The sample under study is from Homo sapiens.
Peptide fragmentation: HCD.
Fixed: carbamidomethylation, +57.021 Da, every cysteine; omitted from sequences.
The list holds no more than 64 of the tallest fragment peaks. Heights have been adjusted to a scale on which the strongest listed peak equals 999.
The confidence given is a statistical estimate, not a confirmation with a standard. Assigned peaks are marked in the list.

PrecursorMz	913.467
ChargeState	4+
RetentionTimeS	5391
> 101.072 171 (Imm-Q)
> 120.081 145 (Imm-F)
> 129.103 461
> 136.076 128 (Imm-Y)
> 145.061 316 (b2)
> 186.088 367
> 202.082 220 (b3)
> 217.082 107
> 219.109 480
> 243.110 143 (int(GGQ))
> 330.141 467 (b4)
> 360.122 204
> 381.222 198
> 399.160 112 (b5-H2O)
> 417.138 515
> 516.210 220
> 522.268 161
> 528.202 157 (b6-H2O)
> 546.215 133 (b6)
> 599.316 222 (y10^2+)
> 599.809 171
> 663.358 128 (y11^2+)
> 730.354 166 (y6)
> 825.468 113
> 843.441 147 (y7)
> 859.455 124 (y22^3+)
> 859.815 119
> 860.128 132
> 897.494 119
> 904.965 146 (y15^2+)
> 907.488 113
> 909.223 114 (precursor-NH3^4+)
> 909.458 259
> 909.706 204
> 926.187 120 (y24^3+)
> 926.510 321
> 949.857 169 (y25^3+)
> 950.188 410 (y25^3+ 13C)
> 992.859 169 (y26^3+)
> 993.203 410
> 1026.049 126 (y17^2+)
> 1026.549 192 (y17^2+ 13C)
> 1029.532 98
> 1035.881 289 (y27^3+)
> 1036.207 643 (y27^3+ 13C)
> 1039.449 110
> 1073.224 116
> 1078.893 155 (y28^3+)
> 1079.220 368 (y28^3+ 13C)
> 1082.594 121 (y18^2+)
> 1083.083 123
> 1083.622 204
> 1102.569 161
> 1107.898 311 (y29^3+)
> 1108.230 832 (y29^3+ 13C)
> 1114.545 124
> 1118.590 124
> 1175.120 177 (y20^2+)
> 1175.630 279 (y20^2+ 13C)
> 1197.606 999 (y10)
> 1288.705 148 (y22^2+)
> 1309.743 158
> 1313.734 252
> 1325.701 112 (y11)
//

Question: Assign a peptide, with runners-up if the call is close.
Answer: SGGQSEEEASINLNAINKCPLLKPWALTFSYGR
Chance of being right: 99%
Competing matches: none

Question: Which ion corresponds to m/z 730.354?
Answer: The ion observed at m/z 730.354 is y6. It represents the last 6 residues (TFSYGR), charge 1+.